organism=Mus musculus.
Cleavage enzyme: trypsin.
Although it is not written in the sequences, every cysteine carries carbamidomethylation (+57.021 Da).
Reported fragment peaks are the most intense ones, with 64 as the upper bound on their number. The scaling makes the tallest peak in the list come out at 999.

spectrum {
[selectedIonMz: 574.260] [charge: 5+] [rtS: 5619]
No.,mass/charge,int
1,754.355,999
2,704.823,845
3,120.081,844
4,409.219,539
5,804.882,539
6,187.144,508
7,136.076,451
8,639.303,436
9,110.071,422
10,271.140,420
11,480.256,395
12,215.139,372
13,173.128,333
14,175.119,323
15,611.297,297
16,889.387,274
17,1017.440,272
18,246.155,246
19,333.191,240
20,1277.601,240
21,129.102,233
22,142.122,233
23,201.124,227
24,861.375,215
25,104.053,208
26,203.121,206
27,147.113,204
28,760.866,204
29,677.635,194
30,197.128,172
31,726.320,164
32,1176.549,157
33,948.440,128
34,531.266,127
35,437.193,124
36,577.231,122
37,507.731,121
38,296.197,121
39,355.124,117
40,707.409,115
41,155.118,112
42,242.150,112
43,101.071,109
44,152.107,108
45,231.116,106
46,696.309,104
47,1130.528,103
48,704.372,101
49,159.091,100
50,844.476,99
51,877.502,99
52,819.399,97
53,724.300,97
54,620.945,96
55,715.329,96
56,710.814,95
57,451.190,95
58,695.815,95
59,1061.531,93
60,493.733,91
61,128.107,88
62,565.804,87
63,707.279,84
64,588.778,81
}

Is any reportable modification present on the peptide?
Yes, the following: oxidation on M3.

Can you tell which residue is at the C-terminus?
Arginine, written R.

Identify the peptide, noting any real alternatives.
1) VTM[Oxidation]DNFLTAHHEMGHIQYDMAYAR (98%)

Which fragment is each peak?
imm. Q	101.071
imm. M	104.053
imm. H	110.071
imm. F	120.081
imm. Y	136.076
a2	173.128
y1	175.119
b2	201.124
int. IQ	242.150
y2	246.155
y3	409.219
y4	480.256
b5	577.231
y5	611.297
y17 3+	677.635
y18 3+	715.329
b6	724.300
y6	726.320
y14 2+	861.375
y7	889.387
y8	1017.440
y9	1130.528
Another precursor seems to contribute: LTVMTDLEDKNEWK (3+, m/z 574.62): y1 147.113, b2 215.139, y2 333.191, y5 704.372, y6 819.399, y7 948.440, y8 1061.531, y9 1176.549, y10 1277.601